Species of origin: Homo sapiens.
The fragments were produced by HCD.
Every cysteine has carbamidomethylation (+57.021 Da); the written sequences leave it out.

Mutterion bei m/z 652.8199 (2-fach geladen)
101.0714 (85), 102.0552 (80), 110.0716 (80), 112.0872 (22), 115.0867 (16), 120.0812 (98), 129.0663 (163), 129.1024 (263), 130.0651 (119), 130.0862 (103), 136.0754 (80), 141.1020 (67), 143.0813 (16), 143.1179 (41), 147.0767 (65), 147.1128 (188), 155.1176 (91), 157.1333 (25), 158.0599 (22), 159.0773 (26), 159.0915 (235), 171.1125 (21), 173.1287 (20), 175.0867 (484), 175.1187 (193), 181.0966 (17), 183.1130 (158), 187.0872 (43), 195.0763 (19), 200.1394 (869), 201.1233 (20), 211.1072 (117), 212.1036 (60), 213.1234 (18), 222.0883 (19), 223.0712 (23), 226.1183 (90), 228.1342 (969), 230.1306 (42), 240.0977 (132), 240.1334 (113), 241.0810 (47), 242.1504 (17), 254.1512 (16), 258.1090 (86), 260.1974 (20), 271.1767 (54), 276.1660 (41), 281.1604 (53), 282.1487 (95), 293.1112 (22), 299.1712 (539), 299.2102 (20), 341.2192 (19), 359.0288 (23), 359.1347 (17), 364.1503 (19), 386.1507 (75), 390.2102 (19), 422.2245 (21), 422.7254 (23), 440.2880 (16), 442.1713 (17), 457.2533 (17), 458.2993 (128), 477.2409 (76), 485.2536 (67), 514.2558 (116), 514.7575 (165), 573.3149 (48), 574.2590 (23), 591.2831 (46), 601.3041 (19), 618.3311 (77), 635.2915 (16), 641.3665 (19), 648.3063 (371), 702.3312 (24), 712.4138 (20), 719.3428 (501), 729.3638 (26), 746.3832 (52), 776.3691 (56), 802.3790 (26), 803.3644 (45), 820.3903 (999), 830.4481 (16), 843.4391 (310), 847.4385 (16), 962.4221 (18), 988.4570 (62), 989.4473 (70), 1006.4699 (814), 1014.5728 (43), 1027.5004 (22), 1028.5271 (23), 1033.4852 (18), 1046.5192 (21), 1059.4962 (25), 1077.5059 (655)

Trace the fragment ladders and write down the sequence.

Since the precursor at m/z 652.8199 has charge 2+, its neutral mass is 1303.625 Da.

y series | from C-terminus | start H2O + H+ (19.018):
y1 175.1187: +156.1009 = R
y2 276.1660: +101.0473 = T
y3 390.2102: +114.0442 = N
y4 477.2409: +87.0307 = S
y5 591.2831: +114.0422 = N
y6 648.3063: +57.0232 = G
y7 719.3428: +71.0365 = A
y8 820.3903: +101.0475 = T
y9 1006.4699: +186.0796 = W
y10 1077.5059: +71.0360 = A
From the last y ion to the intact peptide (MH+): 227.13 = a gap that could be A + R, or L/I + N, or Q + V

In the b series, reading runs from the N-terminus and begins at a proton (1.007):
b2 228.1342: +227.1269 = a gap that could be A + R, or L/I + N, or Q + V
b3 299.1712: +71.0370 = A
b4 485.2536: +186.0824 = W

That gives [227.1269]AWTAGNSNTR; these steps do not settle the rest.

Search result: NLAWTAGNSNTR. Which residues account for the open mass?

227.1269: NL, 227.127 by calculation
The whole peptide comes to 1303.627 Da, against 1303.625 measured.

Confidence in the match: firm, 99%
What each peak is:
int. AG-CO	101.0714
immonium R-NH3	112.0872
int. AG	129.0663
immonium W	159.0915
y1+	175.1187
a2+	200.1394
b2-NH3+	211.1072
b2+	228.1342
a3+	271.1767
y2+	276.1660
b3-H2O+	281.1604
b3+	299.1712
y3+	390.2102
a4+	457.2533
y4+	477.2409
b4+	485.2536
y5-NH3+	574.2590
y5+	591.2831
y6+	648.3063
y7+	719.3428
y8-H2O+	802.3790
y8-NH3+	803.3644
y8+	820.3903
y9-H2O+	988.4570
y9-NH3+	989.4473
y9+	1006.4699
y10-H2O+	1059.4962
y10+	1077.5059